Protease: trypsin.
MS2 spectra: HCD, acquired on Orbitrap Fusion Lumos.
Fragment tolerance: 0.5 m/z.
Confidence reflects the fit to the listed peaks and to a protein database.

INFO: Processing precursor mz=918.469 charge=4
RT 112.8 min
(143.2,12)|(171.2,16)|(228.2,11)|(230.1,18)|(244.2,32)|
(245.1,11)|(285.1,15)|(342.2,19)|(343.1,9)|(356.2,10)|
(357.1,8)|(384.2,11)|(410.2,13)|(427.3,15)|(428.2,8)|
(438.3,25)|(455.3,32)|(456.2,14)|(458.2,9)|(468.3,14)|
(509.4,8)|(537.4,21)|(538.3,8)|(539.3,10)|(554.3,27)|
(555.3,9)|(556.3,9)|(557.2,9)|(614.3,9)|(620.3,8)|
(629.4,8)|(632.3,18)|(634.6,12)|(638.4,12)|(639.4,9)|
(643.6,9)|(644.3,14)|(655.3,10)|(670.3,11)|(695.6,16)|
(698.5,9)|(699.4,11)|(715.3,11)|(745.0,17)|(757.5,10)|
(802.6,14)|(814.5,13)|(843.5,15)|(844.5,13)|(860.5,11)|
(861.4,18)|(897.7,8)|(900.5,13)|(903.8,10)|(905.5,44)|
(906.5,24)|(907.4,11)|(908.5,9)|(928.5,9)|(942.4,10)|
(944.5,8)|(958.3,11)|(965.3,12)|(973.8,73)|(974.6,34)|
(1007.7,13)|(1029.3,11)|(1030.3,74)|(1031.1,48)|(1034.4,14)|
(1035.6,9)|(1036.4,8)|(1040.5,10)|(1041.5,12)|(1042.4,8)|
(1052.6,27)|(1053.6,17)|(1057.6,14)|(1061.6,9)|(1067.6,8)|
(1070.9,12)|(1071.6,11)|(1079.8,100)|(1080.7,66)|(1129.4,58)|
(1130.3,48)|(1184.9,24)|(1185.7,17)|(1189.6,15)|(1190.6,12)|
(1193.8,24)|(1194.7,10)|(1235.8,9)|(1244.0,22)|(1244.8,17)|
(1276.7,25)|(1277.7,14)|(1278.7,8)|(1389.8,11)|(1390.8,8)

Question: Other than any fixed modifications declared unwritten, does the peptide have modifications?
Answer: Yes; N-ethylmaleimide on C19.

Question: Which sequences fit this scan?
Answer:
1. AVGNIVTGTDEQTQVVLNC(+125.05)DVLSHFPNLLSHPK (prob. 0.99)

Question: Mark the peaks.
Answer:
- 1079.8: y(18)^2
- 1030.3: y(17)^2
- 973.8: y(16)^2
- 1129.4: y(19)^2
- 905.5: y(8)
- 455.3: b(5)
- 244.2: y(2)
- 554.3: b(6)
- 1052.6: y(9)
- 1276.7: y(11)
- 438.3: b(5)-NH3
- 906.5: y(8) isotope
- 342.2: b(4)
- 1053.6: y(9) isotope
- 171.2: b(2)
- 427.3: a(5)
- 1189.6: y(10)
- 468.3: y(4)
- 1277.7: y(11) isotope
- 802.6: y(14)^2
- 1057.6: b(11)
- 900.5: a(10)
- 638.4: b(7)-NH3
- 1190.6: y(10) isotope
- 228.2: b(3)
- 1389.8: y(12)
- 655.3: b(7)
- 1040.5: b(11)-NH3
- 928.5: b(10)
- 555.3: b(6) isotope
- 1390.8: y(12) isotope

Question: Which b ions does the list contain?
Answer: b2, b3, b4, b5, b6, b7, b10 and b11.

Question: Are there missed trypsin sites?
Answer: None.